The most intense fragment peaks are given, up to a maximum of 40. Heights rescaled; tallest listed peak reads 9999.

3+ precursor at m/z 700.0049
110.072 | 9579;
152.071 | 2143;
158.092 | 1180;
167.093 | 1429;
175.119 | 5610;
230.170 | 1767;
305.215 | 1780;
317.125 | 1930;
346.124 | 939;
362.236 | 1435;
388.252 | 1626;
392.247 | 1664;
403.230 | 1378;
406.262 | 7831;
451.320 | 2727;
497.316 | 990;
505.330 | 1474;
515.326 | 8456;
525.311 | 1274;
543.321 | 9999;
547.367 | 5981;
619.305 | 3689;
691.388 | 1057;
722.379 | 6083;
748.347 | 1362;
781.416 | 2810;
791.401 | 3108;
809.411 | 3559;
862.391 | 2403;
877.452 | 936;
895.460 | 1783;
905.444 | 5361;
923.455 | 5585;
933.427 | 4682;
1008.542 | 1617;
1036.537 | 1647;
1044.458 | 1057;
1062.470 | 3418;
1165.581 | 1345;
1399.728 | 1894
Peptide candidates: no reliable match
Neutral mass: 2096.993 Da

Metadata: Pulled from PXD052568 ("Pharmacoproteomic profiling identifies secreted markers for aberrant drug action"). organism=Homo sapiens. Sample details: strain: HepaRG. Proteins were digested with trypsin.